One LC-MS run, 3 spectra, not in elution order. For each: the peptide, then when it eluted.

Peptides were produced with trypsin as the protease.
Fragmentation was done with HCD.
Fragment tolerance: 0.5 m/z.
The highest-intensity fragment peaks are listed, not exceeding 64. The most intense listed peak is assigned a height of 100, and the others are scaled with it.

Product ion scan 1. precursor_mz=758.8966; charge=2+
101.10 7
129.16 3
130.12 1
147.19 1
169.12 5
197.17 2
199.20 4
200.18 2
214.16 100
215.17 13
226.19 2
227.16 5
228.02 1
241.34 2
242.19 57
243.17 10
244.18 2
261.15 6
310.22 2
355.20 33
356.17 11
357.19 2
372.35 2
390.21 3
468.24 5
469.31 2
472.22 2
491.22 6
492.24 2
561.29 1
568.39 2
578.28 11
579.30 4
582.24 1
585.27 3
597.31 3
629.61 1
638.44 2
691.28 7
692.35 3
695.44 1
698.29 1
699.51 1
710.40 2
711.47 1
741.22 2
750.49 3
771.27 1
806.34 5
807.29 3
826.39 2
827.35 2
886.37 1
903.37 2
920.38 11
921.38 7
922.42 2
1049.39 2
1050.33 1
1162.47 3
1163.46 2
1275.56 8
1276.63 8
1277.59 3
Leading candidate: [+57.0215]-AILLENDLSTENK
Confidence: strong
Also possible: none
Fragment annotation:
101.10 7 a1
129.16 3 ?
130.12 1 ?
147.19 1 ?
169.12 5 ?
197.17 2 ?
199.20 4 ?
200.18 2 ?
214.16 100 a2
215.17 13 ?
226.19 2 ?
227.16 5 ?
228.02 1 ?
241.34 2 ?
242.19 57 b2
243.17 10 ?
244.18 2 ?
261.15 6 y2
310.22 2 ?
355.20 33 b3
356.17 11 b3 M+1
357.19 2 ?
372.35 2 ?
390.21 3 y3
468.24 5 b4
469.31 2 ?
472.22 2 ?
491.22 6 y4
492.24 2 y4 M+1
561.29 1 ?
568.39 2 ?
578.28 11 y5
579.30 4 ?
582.24 1 ?
585.27 3 ?
597.31 3 b5
629.61 1 ?
638.44 2 y11²⁺
691.28 7 y6
692.35 3 y6 M+1
695.44 1 ?
698.29 1 ?
699.51 1 ?
710.40 2 ?
711.47 1 ?
741.22 2 ?
750.49 3 ?
771.27 1 ?
806.34 5 y7
807.29 3 y7 M+1
826.39 2 b7
827.35 2 ?
886.37 1 ?
903.37 2 y8-NH3
920.38 11 y8
921.38 7 ?
922.42 2 ?
1049.39 2 ?
1050.33 1 ?
1162.47 3 y10
1163.46 2 y10 M+1
1275.56 8 y11
1276.63 8 ?
1277.59 3 ?
tR = 85.5 min

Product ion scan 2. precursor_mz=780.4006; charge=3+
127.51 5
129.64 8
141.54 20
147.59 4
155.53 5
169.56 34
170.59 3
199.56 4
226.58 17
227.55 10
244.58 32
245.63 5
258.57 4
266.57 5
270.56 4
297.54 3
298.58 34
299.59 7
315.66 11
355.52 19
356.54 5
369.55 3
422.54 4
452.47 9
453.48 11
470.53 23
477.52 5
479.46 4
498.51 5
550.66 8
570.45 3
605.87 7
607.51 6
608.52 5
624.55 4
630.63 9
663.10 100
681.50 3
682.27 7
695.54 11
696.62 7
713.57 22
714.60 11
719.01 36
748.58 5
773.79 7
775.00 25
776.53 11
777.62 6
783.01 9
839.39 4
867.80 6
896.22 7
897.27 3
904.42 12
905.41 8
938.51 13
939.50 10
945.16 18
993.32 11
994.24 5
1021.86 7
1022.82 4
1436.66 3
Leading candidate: PAEGPPGGIQPEAAEPKPTAEAPK
Confidence: very strong
Also possible: none
Fragment annotation:
127.51 5 ?
129.64 8 ?
141.54 20 ?
147.59 4 ?
155.53 5 ?
169.56 34 b2
170.59 3 ?
199.56 4 ?
226.58 17 ?
227.55 10 ?
244.58 32 y2
245.63 5 ?
258.57 4 y5²⁺
266.57 5 ?
270.56 4 ?
297.54 3 y3-H2O
298.58 34 b3
299.59 7 ?
315.66 11 y3
355.52 19 b4
356.54 5 b4 M+1
369.55 3 ?
422.54 4 ?
452.47 9 b5
453.48 11 ?
470.53 23 ?
477.52 5 ?
479.46 4 ?
498.51 5 y5-NH3
550.66 8 ?
570.45 3 ?
605.87 7 ?
607.51 6 ?
608.52 5 ?
624.55 4 ?
630.63 9 ?
663.10 100 ?
681.50 3 ?
682.27 7 ?
695.54 11 y7-H2O
696.62 7 ?
713.57 22 y7
714.60 11 y7 M+1
719.01 36 ?
748.58 5 ?
773.79 7 y15-H2O²⁺
775.00 25 ?
776.53 11 b9
777.62 6 b9 M+1
783.01 9 ?
839.39 4 y16²⁺
867.80 6 y17²⁺
896.22 7 y18²⁺
897.27 3 ?
904.42 12 b19-H2O²⁺ or b10
905.41 8 ?
938.51 13 y9
939.50 10 y9 M+1
945.16 18 ?
993.32 11 y20²⁺
994.24 5 ?
1021.86 7 y21²⁺
1022.82 4 ?
1436.66 3 ?
tR = 69.8 min

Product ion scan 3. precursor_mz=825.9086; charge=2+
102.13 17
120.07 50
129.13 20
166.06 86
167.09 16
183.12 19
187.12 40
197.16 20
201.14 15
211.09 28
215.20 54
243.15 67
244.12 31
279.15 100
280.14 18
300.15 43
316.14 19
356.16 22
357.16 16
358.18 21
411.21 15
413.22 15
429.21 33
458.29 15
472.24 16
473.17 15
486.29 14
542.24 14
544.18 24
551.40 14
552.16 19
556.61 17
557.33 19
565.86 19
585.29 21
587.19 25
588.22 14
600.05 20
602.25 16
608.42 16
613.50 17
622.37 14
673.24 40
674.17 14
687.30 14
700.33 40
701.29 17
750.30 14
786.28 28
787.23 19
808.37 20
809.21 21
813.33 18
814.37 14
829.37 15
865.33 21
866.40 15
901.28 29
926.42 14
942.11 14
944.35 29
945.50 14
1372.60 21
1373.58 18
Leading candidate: ADIEDELDKTIELF
Confidence: very strong
Also possible: none
Fragment annotation:
102.13 17 ?
120.07 50 F immonium
129.13 20 ?
166.06 86 y1
167.09 16 ?
183.12 19 ?
187.12 40 b2
197.16 20 ?
201.14 15 ?
211.09 28 ?
215.20 54 ?
243.15 67 ?
244.12 31 ?
279.15 100 y2
280.14 18 ?
300.15 43 b3
316.14 19 ?
356.16 22 ?
357.16 16 ?
358.18 21 ?
411.21 15 b4-H2O
413.22 15 ?
429.21 33 b4
458.29 15 ?
472.24 16 ?
473.17 15 ?
486.29 14 ?
542.24 14 ?
544.18 24 b5
551.40 14 ?
552.16 19 ?
556.61 17 ?
557.33 19 ?
565.86 19 b10²⁺
585.29 21 ?
587.19 25 ?
588.22 14 ?
600.05 20 ?
602.25 16 ?
608.42 16 ?
613.50 17 ?
622.37 14 y5
673.24 40 b6
674.17 14 b6 M+1
687.30 14 ?
700.33 40 ?
701.29 17 ?
750.30 14 y6
786.28 28 b7
787.23 19 ?
808.37 20 ?
809.21 21 ?
813.33 18 ?
814.37 14 ?
829.37 15 ?
865.33 21 y7
866.40 15 ?
901.28 29 b8
926.42 14 ?
942.11 14 ?
944.35 29 ?
945.50 14 ?
1372.60 21 b12
1373.58 18 b12 M+1
tR = 152.1 min